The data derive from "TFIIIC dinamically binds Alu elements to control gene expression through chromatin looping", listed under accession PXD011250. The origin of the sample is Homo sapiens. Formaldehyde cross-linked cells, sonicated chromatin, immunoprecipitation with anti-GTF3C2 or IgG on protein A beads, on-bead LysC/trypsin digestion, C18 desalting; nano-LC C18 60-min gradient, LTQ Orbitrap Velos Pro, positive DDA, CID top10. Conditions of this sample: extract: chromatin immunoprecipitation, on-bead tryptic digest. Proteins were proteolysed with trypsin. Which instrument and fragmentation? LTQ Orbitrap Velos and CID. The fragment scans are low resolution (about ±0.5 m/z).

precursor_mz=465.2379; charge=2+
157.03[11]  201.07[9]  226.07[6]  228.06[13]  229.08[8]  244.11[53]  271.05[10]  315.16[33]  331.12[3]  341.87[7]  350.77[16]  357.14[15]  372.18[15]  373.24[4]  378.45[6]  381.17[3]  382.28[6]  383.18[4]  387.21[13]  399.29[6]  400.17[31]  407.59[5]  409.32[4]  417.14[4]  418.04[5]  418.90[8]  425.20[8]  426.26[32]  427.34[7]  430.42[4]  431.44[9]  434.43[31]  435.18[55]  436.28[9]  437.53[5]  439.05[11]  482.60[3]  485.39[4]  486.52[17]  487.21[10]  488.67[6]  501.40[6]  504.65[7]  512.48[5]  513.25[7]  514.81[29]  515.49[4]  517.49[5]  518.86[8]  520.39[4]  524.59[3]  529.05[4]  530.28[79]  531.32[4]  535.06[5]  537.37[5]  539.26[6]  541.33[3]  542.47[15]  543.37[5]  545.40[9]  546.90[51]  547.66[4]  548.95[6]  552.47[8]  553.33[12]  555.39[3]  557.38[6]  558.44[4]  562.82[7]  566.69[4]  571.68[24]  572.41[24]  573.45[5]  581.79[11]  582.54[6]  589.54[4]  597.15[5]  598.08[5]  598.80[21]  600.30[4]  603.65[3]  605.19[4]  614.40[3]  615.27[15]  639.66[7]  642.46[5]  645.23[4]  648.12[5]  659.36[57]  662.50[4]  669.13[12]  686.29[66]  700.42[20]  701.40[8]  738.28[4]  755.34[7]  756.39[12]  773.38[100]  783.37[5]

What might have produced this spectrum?
LNSENQPK [very high]

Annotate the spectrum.
- 228.06: b2
- 244.11: y2
- 315.16: b3
- 372.18: y3
- 373.24: y3 isotope
- 615.27: y5
- 686.29: b6
- 783.37: b7

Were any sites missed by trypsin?
It has none.

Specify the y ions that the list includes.
y2, y3 and y5.